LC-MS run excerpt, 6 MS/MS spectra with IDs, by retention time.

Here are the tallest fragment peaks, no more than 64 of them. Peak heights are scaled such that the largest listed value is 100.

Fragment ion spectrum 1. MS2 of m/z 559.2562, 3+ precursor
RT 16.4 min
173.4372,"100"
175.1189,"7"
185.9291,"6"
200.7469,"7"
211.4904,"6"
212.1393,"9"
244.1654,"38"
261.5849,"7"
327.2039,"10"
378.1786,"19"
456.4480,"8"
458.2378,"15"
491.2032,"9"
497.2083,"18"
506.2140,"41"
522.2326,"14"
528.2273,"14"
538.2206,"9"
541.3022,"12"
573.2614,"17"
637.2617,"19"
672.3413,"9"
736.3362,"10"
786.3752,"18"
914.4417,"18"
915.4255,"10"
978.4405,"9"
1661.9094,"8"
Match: M[Oxidation]KDLGHGANVDEM[Oxidation]AR - good, 90%
Calculated mass: 1674.7454 Da; Explained intensity: 29%; Bond coverage: 6 of 14; Protein's organism: Clostridioides difficile
Peak assignments:
y1 175.1189
b2-64 212.1393
b7^2 378.1786
y4-64 458.2378
y4 522.2326
y5-64 573.2614
y5 637.2617
y6 736.3362
y7-64 786.3752
y9 978.4405

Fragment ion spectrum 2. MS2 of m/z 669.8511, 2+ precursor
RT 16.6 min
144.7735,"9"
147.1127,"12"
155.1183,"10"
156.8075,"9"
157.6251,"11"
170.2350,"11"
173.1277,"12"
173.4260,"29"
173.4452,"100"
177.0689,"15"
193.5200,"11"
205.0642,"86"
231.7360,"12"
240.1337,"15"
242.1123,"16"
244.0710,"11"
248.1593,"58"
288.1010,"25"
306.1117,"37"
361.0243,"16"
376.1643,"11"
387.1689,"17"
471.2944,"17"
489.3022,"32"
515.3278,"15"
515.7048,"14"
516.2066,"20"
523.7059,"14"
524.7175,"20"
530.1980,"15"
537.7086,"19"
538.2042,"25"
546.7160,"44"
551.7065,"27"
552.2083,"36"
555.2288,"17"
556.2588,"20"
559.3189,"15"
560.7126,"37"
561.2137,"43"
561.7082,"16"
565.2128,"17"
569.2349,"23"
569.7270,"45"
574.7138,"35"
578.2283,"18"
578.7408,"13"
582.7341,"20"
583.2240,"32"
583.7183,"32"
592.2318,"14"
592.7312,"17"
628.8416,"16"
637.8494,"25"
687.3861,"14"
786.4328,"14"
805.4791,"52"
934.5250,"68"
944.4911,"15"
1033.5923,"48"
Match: M[Oxidation]GTVESTKQITK - firm, 99%
Calculated mass: 1337.6861 Da; Explained intensity: 35%; Bond coverage: 7 of 11; Protein's organism: Clostridioides difficile
Peak assignments:
y1 147.1127
a2 177.0689
b2 205.0642
b3-64 242.1123
y2 248.1593
b3-18 288.1010
b3 306.1117
b4-18 387.1689
y4-18 471.2944
y4 489.3022
b5-18 516.2066
precursor-64^2 637.8494
y7 805.4791
y8 934.5250
y9 1033.5923

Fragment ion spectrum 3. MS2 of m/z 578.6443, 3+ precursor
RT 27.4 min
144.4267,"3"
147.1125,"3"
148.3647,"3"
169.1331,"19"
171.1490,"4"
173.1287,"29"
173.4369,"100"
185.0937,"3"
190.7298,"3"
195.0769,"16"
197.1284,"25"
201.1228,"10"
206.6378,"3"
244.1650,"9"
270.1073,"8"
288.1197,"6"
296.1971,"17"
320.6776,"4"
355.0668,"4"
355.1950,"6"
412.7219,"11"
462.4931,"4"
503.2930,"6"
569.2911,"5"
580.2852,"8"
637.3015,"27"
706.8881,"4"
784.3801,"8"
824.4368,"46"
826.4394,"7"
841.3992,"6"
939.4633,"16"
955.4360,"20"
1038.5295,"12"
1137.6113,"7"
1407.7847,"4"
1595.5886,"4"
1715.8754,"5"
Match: ETGLPVVVDPSHATGVR - good, 90%
Calculated mass: 1732.9108 Da; Explained intensity: 27%; Bond coverage: 6 of 16; Protein's organism: Clostridioides difficile
Peak assignments:
b3-18 270.1073
b3 288.1197
int. PVV 296.1971
y6^2 320.6776
y8^2 412.7219
y5 503.2930
y8 824.4368
y9 939.4633
y10 1038.5295

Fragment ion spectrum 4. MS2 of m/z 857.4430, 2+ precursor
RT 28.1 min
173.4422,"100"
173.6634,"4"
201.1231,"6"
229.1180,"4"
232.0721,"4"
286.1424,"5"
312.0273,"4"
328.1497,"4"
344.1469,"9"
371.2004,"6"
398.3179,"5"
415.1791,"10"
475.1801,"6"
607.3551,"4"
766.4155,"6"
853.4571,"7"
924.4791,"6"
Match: DIDAVYIASPNALHSK - good, 90%
Calculated mass: 1712.8733 Da; Explained intensity: 28%; Bond coverage: 7 of 15; Protein's organism: Clostridioides difficile
Peak assignments:
a2 201.1231
b2 229.1180
b3 344.1469
y3 371.2004
b4 415.1791
y7 766.4155
y8 853.4571
y9 924.4791

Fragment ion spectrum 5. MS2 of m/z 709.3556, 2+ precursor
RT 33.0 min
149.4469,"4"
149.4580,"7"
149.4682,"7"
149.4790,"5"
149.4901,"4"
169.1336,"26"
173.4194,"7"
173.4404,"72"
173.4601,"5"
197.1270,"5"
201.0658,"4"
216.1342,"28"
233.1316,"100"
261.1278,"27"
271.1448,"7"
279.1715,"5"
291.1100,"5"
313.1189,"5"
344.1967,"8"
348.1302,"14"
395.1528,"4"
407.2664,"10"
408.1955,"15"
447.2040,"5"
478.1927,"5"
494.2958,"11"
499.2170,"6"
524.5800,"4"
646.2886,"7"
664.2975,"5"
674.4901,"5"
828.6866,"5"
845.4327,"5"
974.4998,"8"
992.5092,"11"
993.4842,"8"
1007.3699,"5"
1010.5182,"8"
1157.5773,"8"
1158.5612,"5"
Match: M[Oxidation]IFSNESVSKLF - good, 90%
Calculated mass: 1416.6959 Da; Explained intensity: 52%; Bond coverage: 5 of 11; Protein's organism: Clostridioides difficile
Peak assignments:
b2-64 197.1270
int. SK 216.1342
a2 233.1316
b2 261.1278
y2 279.1715
b3-64 344.1967
y3 407.2664
b3 408.1955
int. FSNE 478.1927
y4 494.2958
y9-18 992.5092
y9-17 993.4842
y9 1010.5182
y10 1157.5773

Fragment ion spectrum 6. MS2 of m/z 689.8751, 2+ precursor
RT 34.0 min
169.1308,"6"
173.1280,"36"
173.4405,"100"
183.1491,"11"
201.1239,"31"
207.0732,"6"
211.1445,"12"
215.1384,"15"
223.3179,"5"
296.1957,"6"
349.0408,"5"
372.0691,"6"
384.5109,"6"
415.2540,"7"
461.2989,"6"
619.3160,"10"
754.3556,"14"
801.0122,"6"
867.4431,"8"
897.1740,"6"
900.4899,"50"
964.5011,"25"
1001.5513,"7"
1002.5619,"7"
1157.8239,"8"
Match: SIITPLAVDFM[Oxidation]R - good, 90%
Calculated mass: 1377.7326 Da; Explained intensity: 44%; Bond coverage: 4 of 11; Protein's organism: Clostridioides difficile
Peak assignments:
a2 173.1280
b2 201.1239
b3-18 296.1957
b4 415.2540
y6 754.3556
y7 867.4431
y8-64 900.4899
y8 964.5011

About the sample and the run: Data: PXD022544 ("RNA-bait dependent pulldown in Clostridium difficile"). The material is from Clostridioides difficile 630. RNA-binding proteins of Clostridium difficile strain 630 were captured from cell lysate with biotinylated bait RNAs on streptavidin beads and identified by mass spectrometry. Experimental condition: strain: 630; material: cell lysate; extract: RNA-bait pull-down eluate (streptavidin beads). Cleavage enzyme: trypsin. Run on Orbitrap Fusion, fragmented with HCD.